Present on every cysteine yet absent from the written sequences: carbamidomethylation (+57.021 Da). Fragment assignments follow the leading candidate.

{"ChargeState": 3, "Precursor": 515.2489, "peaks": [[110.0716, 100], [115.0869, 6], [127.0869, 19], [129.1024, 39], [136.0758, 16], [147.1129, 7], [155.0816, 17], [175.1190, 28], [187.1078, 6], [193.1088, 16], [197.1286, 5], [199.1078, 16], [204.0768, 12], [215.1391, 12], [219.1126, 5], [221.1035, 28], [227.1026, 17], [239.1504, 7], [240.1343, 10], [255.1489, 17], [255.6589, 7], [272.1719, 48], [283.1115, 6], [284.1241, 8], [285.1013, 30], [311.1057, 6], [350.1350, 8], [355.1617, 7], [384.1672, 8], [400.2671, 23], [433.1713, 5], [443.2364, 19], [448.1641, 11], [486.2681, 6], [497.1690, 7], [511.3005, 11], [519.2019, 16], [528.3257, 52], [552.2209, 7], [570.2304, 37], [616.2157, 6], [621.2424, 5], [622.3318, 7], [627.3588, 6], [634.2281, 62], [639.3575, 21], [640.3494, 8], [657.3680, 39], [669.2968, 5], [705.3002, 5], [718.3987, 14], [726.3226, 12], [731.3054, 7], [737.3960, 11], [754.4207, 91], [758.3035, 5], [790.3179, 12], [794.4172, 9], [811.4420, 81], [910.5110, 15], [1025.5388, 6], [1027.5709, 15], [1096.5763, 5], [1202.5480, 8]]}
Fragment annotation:
ion	m/z
imm(H)	110.0716
y6	754.4207
y7	811.4420
b5	634.2281
y4	528.3257
y2	272.1719
y5	657.3680
b5-CH4SO	570.2304
b2	285.1013
b2-CH4SO	221.1035
y1	175.1190
y3	400.2671
y5-H2O	639.3575
internal-GP-CO	127.0869
internal-GP	155.0816
internal-PE	227.1026
b4	519.2019
internal-PE-CO	199.1078
imm(Y)	136.0758
y8	910.5110
b7-CH4SO	726.3226
b7	790.3179
b3	448.1641
y4-NH3	511.3005
y6-NH3	737.3960
y7-NH3	794.4172
internal-YAD	350.1350
internal-GPE	284.1241
b3-CH4SO	384.1672
internal-PEQ	355.1617
internal-M[Oxidation]YAD	497.1690
internal-M[Oxidation]Y-CO	283.1115
y9	1025.5388
internal-M[Oxidation]Y	311.1057
b5-H2O	616.2157
b6-CH4SO	669.2968
y10	1096.5763
Best candidate: HM[Oxidation]YADVGPEQKPR (99%)
PTMs: oxidation on M2 | Formula: C66H102N20O21S | Calculated mass: 1542.7249 Da | Error: -0.0 ppm | Bonds covered: 11 of 12 | Measured neutral mass: 1542.725 Da | Order not shown by the fragments: H1-M2

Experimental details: The study's record names Spodoptera frugiperda and Trichoplusia ni. Recorded for this sample: strain: Sf21; material: cells; extract: tryptic peptides, high pH reversed-phase prefractionated; method: MaxQuant Andromeda peak list, HCD FTMS. Protein digestion was performed with trypsin. Where isotope peaks gave a fragment's charge, it was converted to its singly charged m/z.